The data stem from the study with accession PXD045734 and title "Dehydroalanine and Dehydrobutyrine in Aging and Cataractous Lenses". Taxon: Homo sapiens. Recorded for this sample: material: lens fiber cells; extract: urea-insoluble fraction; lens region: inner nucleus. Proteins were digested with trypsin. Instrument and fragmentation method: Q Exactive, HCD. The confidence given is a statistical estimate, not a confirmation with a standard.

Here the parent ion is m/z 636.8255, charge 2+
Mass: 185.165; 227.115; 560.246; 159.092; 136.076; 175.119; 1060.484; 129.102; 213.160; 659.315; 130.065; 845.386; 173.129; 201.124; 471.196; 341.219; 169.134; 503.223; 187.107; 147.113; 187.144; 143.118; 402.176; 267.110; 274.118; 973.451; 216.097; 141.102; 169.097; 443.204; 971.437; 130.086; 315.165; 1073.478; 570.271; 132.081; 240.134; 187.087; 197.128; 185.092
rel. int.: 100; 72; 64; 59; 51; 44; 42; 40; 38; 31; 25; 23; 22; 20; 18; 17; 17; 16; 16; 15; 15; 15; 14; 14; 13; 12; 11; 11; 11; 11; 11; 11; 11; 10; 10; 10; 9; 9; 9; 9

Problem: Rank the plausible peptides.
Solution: VLSGAWVGFEHA
Reliability: 0.99
Also possible: nothing close

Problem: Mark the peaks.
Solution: [(185.165, "a2"), (227.115, "y2"), (560.246, "y5"), (159.092, "imm(W)"), (1060.484, "y10"), (213.160, "b2"), (659.315, "y6"), (845.386, "y7"), (173.129, "int LS-CO"), (201.124, "int LS"), (471.196, "int GFEH"), (503.223, "y4"), (402.176, "int SGAW"), (267.110, "int EH"), (973.451, "y9"), (216.097, "int SGA")]

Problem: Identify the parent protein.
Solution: Beta-crystallin A4 (CRYBA4, P53673), residues 49 to 60.

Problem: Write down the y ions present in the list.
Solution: y2, y4, y5, y6, y7, y9 and y10.